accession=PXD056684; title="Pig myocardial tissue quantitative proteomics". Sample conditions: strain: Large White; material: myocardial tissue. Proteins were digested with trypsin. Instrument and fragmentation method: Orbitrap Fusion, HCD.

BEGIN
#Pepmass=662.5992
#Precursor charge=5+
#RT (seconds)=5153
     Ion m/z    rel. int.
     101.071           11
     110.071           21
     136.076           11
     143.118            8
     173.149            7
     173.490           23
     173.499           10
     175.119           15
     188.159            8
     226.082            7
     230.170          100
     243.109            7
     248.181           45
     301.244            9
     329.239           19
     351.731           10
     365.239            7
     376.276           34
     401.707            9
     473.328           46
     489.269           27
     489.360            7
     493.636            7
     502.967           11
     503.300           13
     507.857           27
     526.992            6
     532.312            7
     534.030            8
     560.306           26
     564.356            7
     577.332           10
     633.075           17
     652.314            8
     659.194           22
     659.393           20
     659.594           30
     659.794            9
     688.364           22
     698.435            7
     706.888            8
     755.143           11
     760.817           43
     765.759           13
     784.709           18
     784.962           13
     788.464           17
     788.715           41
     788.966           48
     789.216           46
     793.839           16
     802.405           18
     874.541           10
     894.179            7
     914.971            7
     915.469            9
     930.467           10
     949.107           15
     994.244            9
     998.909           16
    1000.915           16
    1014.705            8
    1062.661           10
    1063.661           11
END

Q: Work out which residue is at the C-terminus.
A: Lysine [K].

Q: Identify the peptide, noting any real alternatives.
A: (+229.16)-VC(+57.02)AQNQVGIGRPAELK(+229.16)DAIK(+229.16)PK(+229.16)
Certainty: confident

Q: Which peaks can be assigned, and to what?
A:
376.276  y1
473.328  y2
1014.705  y5
507.857  y5^2
534.030  y8^3
949.107  y11^2
633.075  y11^3
760.817  y15^3
793.839  y16^3
874.541  y18^3
994.244  y21^3
329.239  b1
489.269  b2
560.306  b3
688.364  b4
802.405  b5
930.467  b6
706.888  b11^2
765.759  b17^3
301.244  a1
532.312  a3
659.194  precursor-NH3^5
101.071  Q immonium
230.170  intact tag
659.393  precursor-NH3^5 isotope
659.594  precursor-NH3^5 2nd isotope
659.794  precursor-NH3^5 3rd isotope

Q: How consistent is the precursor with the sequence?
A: Since the calculated m/z is 662.5988, the error works out to +0.7 ppm.

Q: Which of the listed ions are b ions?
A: b1, b2, b3, b4, b5, b6, b11 and b17.

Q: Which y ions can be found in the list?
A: y1, y2, y5, y8, y11, y15, y16, y18 and y21.

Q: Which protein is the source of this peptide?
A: Titin (A0A480SN35), residues 13352 to 13373; it is shared, with other genes numbering 19.